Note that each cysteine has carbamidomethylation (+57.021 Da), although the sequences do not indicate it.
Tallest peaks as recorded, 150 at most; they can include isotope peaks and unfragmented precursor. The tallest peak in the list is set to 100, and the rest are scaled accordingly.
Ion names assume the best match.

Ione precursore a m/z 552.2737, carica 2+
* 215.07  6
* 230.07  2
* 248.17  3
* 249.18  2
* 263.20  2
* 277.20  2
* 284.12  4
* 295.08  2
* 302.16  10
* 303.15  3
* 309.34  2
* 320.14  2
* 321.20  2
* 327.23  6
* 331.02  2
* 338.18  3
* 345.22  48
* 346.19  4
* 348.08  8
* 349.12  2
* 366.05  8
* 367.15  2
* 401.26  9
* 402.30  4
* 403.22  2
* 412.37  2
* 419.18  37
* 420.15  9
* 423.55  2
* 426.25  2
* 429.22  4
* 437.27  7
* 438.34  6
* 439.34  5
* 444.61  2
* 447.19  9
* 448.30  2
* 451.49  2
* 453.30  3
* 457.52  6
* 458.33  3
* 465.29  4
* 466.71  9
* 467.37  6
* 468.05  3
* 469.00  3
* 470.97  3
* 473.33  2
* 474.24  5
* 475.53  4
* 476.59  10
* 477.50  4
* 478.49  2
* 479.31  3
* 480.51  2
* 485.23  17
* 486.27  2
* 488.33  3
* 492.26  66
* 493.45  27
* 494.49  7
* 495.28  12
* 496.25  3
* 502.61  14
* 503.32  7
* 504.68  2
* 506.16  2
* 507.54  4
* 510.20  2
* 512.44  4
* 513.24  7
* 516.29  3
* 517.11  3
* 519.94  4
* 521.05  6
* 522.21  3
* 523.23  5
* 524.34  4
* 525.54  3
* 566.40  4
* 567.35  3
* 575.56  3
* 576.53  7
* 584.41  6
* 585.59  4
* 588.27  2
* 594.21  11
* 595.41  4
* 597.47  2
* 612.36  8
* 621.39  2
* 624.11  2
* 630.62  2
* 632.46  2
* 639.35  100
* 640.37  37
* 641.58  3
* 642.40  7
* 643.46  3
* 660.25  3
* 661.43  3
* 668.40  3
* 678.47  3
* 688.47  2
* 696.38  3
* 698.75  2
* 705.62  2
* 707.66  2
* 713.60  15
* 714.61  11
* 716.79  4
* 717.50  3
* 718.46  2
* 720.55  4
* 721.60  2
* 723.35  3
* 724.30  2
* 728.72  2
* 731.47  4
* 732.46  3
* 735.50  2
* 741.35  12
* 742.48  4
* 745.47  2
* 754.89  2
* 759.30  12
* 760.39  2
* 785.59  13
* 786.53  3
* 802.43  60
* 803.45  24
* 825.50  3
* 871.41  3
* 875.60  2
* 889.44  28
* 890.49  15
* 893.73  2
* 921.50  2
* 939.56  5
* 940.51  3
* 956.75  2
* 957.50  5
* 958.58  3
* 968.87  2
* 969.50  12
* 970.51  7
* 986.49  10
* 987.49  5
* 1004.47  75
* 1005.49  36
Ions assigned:
- 248.17: y2
- 345.22: y3
- 492.26: y4
- 639.35: y5
- 802.43: y6
- 889.44: y7
- 1004.47: y8
- 215.07: b2
- 302.16: b3
- 465.29: b4
- 612.36: b5
- 759.30: b6
- 957.50: b8
- 327.23: y3-H2O
- 474.24: y4-H2O
- 871.41: y7-H2O
- 986.49: y8-H2O
- 284.12: b3-H2O
- 447.19: b4-H2O
- 594.21: b5-H2O
- 741.35: b6-H2O
- 448.30: b4-H2O M+1
- 493.45: y4 M+1
- 640.37: y5 M+1
- 742.48: b6-H2O M+1
- 760.39: b6 M+1
- 803.45: y6 M+1
- 890.49: y7 M+1
- 958.58: b8 M+1
- 1005.49: y8 M+1
Interpretation: VN(+0.98)SYFFPTK
Match confidence: 99%
Close rivals: none close
Molecular formula: C54H74N10O15
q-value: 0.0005
Taxon: Mesomycoplasma hyopneumoniae

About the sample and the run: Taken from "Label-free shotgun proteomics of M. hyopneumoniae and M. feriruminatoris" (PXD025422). Species in the dataset: Mesomycoplasma hyopneumoniae 232 and Mycoplasma feriruminatoris. Proteins were proteolysed with trypsin. Fragmentation by CID; spectra measured on LTQ Orbitrap Velos. Fragment tolerance: 0.5 m/z.